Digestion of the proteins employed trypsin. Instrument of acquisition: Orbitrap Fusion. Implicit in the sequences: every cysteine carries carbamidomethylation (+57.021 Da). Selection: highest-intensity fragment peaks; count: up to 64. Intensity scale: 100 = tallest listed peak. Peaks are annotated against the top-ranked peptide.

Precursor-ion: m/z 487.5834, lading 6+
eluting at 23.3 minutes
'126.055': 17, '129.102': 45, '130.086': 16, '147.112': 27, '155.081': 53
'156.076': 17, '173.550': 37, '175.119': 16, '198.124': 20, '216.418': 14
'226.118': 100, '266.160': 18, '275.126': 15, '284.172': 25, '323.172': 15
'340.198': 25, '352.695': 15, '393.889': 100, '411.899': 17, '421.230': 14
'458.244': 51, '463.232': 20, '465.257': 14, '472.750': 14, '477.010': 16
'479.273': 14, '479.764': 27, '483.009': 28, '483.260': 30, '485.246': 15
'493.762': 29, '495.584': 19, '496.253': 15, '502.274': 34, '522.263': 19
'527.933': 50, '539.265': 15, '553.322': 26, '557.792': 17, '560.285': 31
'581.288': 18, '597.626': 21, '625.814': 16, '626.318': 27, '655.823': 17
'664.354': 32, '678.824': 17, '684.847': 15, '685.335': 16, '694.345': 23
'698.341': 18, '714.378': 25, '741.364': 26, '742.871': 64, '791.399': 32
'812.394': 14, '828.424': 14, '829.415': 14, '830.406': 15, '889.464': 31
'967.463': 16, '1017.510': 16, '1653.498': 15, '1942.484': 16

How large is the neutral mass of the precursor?
M = (m/z − 1.00728) × 6 = 2919.457 Da.

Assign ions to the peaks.
147.112,y1
284.172,y2
421.230,y3
625.814,y10^2+
694.345,y11^2+
463.232,y11^3+
742.871,y12^2+
495.584,y12^3+
791.399,y13^2+
527.933,y13^3+
560.285,y14^3+
155.081,b2
226.118,b3
323.172,b4
352.695,b7^2+
458.244,b9^2+
493.762,b10^2+
557.792,b11^2+
129.102,y1-H2O
130.086,y1-NH3
266.160,y2-H2O
685.335,y11-H2O^2+
485.246,b10-NH3^2+
198.124,a3
275.126,internal-HH
465.257,internal-PRPN
479.273,internal-PQPR
664.354,internal-PRPNAQ

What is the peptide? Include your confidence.
PGAPQPRPNAQQPPPHHRPSSQHHHK
Confidence in the match: 0.99
Competing matches: n/a

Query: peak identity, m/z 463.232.
The peak at m/z 463.232 comes from y11^3+, that is, the last 11 residues (HHRPSSQHHHK), charge 3+.

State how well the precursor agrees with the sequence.
With a calculated m/z of 487.5842, the error comes to -1.6 ppm.

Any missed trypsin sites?
No missed sites.